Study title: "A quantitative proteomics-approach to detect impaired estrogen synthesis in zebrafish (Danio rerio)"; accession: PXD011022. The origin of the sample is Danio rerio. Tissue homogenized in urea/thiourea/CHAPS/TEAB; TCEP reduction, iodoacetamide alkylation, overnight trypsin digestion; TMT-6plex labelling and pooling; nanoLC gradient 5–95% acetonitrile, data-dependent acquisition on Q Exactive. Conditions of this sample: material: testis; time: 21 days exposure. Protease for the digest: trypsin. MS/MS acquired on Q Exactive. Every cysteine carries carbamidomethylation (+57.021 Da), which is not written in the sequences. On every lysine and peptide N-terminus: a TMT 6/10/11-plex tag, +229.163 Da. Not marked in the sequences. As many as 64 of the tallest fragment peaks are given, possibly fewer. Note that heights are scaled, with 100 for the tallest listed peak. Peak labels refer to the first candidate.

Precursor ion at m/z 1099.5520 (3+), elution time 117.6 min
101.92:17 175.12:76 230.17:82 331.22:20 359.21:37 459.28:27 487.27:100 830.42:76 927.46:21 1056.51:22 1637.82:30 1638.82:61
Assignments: [(175.12, "y1"), (230.17, "intact tag"), (331.22, "a1"), (359.21, "b1"), (459.28, "a2"), (487.27, "b2"), (830.42, "y8"), (927.46, "b6"), (1056.51, "b7"), (1637.82, "y15")]
Best candidate: EQPLDDEMKDAFQNAYLELGGLGER
How sure: good
PTMs: only the fixed ones
Elemental formula: C138[13C]8H228N34[15N]2O48S
Calculated monoisotopic mass: 3295.6437 Da
Explained intensity: 86%
Backbone bonds with an ion: 7 of 24
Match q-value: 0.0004
Protein: Sodium/potassium-transporting ATPase subunit alpha (atp1a1a.1, Q9DGL6)
Residues: 532-556
Residues whose order the peaks leave open: P3-D6, M8-D10, A11-L17, E18-E24